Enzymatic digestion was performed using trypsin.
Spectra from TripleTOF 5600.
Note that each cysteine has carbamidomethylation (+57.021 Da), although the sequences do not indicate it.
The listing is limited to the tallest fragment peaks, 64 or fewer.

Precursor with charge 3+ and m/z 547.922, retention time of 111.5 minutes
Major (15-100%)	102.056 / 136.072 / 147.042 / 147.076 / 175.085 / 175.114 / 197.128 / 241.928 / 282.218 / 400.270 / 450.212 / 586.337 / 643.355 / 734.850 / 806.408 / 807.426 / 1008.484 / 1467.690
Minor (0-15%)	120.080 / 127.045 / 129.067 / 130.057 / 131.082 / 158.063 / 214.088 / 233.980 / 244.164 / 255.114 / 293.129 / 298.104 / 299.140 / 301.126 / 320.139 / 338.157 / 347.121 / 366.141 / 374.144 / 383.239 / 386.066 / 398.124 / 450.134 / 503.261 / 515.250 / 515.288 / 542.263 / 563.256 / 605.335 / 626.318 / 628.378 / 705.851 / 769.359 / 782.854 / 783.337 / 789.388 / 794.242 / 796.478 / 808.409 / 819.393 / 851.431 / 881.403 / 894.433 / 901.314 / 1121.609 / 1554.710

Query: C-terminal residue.
It is lysine (K).

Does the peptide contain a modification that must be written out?
Yep: oxidation on W8.

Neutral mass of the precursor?
Taking the proton mass 1.00728 off the m/z and then multiplying by 3 gives 1640.744 Da.

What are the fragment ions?
147.076 is a2, 244.164 is y2, 383.239 is y3-17, 400.270 is y3, 515.288 is y4, 586.337 is y5, 626.318 is y6-17, 643.355 is y6, 769.359 is y14-17(2+), 789.388 is y7-17, 806.408 is y7, 1008.484 is y8, 1467.690 is y13, 1554.710 is y14

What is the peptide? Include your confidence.
- SSGSDSIW(+15.99)YGADRPK, probability 0.90

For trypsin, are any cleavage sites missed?
Zero missed sites.

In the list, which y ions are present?
y2, y3, y4, y5, y6, y7, y8, y13 and y14.